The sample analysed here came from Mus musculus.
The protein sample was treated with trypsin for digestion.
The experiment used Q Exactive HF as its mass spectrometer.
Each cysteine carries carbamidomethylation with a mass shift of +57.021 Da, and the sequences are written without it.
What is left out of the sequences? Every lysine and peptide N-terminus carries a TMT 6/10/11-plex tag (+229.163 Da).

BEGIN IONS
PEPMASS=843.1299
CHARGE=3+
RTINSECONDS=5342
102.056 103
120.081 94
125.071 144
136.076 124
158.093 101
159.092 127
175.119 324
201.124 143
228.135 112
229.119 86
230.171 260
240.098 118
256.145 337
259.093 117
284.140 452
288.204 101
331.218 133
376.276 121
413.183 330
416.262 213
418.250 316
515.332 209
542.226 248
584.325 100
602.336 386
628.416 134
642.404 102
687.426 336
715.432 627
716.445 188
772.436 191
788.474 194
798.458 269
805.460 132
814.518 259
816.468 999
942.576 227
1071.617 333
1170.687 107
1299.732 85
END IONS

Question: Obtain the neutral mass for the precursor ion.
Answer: 2526.368 Da, i.e. (m/z − 1.00728) × 3.

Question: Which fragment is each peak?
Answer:
  175.119 y1 +R
  288.204 y2 +I
  416.262 y3 +Q
  515.332 y4 +V
  628.416 y5 +L
  814.518 y7 +VS
  942.576 y8 +Q
  1071.617 y9 +E
  1170.687 y10 +V
  1299.732 y11 +E
  331.218 b1 +T
  418.250 b2 +S
  602.336 b4 +PS
  816.468 b6 +LT
  158.093 y1-NH3
  584.325 b4-H2O
  798.458 b6-H2O
  788.474 a6
  201.124 internal-SL
  228.135 internal-QV
  229.119 internal-EV
  256.145 internal-PW-CO
  259.093 internal-EE
  284.140 internal-PW
  413.183 internal-PWE
  542.226 internal-PWEE
  102.056 E immonium
  159.092 W immonium
  230.171 cleaved tag

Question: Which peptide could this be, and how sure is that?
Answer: TSPSLTPWEEVEQVSLVQIR
Chance of being right: 99%